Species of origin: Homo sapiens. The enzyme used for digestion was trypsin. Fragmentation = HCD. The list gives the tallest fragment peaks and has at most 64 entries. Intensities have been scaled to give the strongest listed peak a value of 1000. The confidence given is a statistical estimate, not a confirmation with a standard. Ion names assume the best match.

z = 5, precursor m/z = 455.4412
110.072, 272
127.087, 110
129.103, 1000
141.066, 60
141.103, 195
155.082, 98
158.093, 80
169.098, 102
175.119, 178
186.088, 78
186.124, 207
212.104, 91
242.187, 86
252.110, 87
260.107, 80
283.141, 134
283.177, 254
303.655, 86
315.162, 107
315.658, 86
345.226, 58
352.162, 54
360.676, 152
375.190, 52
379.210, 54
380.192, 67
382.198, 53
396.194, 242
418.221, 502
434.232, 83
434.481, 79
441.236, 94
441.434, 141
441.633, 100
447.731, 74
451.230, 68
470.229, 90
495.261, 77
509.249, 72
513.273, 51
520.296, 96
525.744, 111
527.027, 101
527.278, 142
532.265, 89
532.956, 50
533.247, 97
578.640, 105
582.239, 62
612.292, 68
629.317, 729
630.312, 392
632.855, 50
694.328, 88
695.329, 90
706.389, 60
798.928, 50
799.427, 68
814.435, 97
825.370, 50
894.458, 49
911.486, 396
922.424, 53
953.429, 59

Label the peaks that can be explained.
175.119 y1 +R; 418.221 y3 +GW; 532.265 y4 +N; 629.317 y5 +P; 315.162 y5^2; 379.210 y6^2 +K; 814.435 y7 +G; 911.486 y8 +P; 520.296 y9^2 +K; 706.389 y12^2 +MQL; 798.928 y14^2 +NA; 532.956 y14^3; 578.640 y15^3 +H; 441.236 y21^5; 169.098 b2 +AP; 283.141 b4 +GG; 396.194 b9^2; 158.093 y1-NH3; 612.292 y5-NH3; 894.458 y8-NH3; 447.731 y8-NH3^2; 141.103 a2; 127.087 internal PG-CO; 155.082 internal PG; 186.088 internal NA; 186.124 internal GK; 212.104 internal PN; 242.187 internal LK; 252.110 internal HN; 260.107 internal MQ; 283.177 internal KPG; 110.072 imm. H; 441.434 y21^5+i; 441.633 y21^5+2i; 799.427 y14^2+i

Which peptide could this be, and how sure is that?
APGGASVHNAMQLKPGKPNGWR (prob. 0.99)